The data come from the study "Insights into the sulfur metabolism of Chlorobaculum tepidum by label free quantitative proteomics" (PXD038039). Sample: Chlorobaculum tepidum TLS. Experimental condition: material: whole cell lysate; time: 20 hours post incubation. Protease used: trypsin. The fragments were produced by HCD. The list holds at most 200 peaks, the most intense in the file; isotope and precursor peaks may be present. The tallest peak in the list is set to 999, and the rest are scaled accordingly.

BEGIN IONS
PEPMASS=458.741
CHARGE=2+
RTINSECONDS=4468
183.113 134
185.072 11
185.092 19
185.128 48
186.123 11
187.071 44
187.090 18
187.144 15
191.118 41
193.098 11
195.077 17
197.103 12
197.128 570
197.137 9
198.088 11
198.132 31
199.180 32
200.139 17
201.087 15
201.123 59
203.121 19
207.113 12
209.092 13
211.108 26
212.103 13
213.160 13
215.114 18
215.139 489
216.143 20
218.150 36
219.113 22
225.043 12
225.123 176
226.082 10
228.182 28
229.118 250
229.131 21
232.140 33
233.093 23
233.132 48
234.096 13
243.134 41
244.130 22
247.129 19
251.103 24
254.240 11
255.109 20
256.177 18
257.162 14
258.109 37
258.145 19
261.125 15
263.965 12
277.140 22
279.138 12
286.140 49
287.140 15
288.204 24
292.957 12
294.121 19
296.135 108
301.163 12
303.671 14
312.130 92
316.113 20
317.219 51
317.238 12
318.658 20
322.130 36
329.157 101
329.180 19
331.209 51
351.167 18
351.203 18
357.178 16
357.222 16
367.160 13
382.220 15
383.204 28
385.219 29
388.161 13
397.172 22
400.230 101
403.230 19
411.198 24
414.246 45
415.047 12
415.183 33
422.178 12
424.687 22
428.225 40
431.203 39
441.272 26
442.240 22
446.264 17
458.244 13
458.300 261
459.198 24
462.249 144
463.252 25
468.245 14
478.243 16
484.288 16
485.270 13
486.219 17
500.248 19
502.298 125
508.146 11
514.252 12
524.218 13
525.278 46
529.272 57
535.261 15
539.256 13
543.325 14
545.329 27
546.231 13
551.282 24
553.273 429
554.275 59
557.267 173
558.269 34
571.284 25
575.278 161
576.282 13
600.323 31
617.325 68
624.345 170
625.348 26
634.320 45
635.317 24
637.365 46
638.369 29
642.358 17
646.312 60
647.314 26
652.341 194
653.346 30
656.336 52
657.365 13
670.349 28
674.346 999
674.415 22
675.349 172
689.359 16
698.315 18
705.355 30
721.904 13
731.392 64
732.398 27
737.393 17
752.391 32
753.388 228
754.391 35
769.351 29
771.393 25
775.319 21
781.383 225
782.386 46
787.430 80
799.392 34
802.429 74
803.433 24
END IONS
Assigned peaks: y2 +EV = 247.13, y4 +RV = 502.30, y5 +D = 617.33, y6 +G = 674.35, y7 +L = 787.43, b2 +EL = 243.13, b4 +GD = 415.18, b5 +R = 571.28, b6 +V = 670.35, b7 +E = 799.39, y2-H2O = 229.12, y4-H2O = 484.29, y4-NH3 = 485.27, y6-H2O = 656.34, b2-H2O = 225.12, b4-H2O = 397.17, b5-H2O = 553.27, b5-H2O++ = 277.14, b6-H2O = 652.34, b7-H2O = 781.38, a2 = 215.14, a6 = 642.36, a7 = 771.39, int. RV-CO = 228.18, int. RV = 256.18, int. LGD = 286.14, int. GDR = 329.16, int. RVE = 385.22, int. GDRV = 428.23, int. LGDR = 442.24, int. DRVE = 500.25, a2 isotope = 216.14, int. LGD isotope = 287.14, b5-H2O isotope = 554.28, b6-H2O isotope = 653.35, y6 isotope = 675.35, b7-H2O isotope = 782.39
Potential peptides:
#1 ELGDRVEV - confident
Formula: C38H65N11O15
Calculated monoisotopic mass: 915.4662 Da
Measured neutral mass: 915.467 Da
Peptide ends: one end was not made by the enzyme
Stretches of unproven order: none